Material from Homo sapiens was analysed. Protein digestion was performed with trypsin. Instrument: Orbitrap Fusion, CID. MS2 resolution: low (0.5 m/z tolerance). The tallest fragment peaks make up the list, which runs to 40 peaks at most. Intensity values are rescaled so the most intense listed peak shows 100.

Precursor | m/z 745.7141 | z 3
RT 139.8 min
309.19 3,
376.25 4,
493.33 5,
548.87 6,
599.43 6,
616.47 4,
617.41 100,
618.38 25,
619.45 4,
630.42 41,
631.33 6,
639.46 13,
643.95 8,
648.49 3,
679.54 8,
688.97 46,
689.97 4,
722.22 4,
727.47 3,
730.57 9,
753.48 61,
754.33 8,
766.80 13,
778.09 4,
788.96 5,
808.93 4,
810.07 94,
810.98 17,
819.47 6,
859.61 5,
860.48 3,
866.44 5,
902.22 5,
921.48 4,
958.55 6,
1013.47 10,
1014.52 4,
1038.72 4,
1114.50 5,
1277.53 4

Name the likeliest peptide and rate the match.
(tmt)-DC(cam)VMMFTYVELPSGK(tmt), high, 99%

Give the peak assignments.
376.25 y1
617.41 y4
309.19 y4²⁺
730.57 y5
859.61 y6
958.55 y7
866.44 b5
1013.47 b6
1114.50 b7
1277.53 b8
639.46 b8²⁺
688.97 b9²⁺
753.48 b10²⁺
810.07 b11²⁺
599.43 y4-H2O
548.87 b7-H2O²⁺
630.42 b8-H2O²⁺
921.48 b14-H2O²⁺
618.38 y4 M+1
860.48 y6 M+1
1014.52 b6 M+1